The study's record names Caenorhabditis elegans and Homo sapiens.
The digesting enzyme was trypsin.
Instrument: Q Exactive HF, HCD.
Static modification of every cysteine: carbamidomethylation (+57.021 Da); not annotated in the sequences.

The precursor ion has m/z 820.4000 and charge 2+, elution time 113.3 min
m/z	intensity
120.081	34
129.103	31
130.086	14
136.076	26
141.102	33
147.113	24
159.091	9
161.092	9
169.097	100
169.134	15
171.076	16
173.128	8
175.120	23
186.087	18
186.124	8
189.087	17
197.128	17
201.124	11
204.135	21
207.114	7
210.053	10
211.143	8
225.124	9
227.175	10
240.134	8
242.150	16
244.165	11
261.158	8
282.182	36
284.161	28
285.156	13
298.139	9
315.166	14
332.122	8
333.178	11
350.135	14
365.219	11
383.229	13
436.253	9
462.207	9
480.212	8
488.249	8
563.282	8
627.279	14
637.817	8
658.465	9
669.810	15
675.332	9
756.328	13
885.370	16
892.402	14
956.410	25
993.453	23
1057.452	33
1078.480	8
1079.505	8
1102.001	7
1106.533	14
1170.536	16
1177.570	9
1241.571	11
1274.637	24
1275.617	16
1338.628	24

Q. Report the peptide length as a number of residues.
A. A total of 15 residues.

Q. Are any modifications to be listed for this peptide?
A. Yes, it carries oxidation on M12.

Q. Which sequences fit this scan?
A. STIPALTAEEFM[Oxidation]EGK, probability 0.99

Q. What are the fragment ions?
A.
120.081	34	imm. F
129.103	31	y_1-H2O
130.086	14	y_1-NH3
136.076	26	unassigned
141.102	33	unassigned
147.113	24	y_1
159.091	9	unassigned
161.092	9	a_2
169.097	100	unassigned
169.134	15	unassigned
171.076	16	b_2-H2O
173.128	8	unassigned
175.120	23	unassigned
186.087	18	unassigned
186.124	8	y_2-H2O
189.087	17	b_2
197.128	17	unassigned
201.124	11	unassigned
204.135	21	y_2
207.114	7	unassigned
210.053	10	unassigned
211.143	8	unassigned
225.124	9	unassigned
227.175	10	unassigned
240.134	8	unassigned
242.150	16	unassigned
244.165	11	unassigned
261.158	8	unassigned
282.182	36	internal IPA
284.161	28	b_3-H2O
285.156	13	unassigned
298.139	9	unassigned
315.166	14	y_3-H2O
332.122	8	unassigned
333.178	11	y_3
350.135	14	unassigned
365.219	11	unassigned
383.229	13	internal TIPA
436.253	9	unassigned
462.207	9	y_4-H2O
480.212	8	y_4
488.249	8	unassigned
563.282	8	y_5-CH4SO
627.279	14	y_5
637.817	8	y_12-CH4SO++
658.465	9	unassigned
669.810	15	y_12++
675.332	9	unassigned
756.328	13	y_6
885.370	16	y_7
892.402	14	y_8-CH4SO
956.410	25	y_8
993.453	23	y_9-CH4SO
1057.452	33	y_9
1078.480	8	unassigned
1079.505	8	unassigned
1102.001	7	unassigned
1106.533	14	y_10-CH4SO
1170.536	16	y_10
1177.570	9	y_11-CH4SO
1241.571	11	y_11
1274.637	24	unassigned
1275.617	16	unassigned
1338.628	24	y_12

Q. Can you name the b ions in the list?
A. b2.

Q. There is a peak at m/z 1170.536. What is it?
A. For m/z 1170.536, the assignment is y_10: the last 10 residues (LTAEEFMEGK), charge 1+.

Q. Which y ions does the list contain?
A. y1, y2, y3, y4, y5, y6, y7, y8, y9, y10, y11 and y12.

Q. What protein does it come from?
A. Coronin-like protein cor-1 (cor-1, Q21624, Caenorhabditis elegans), residues 365 to 379.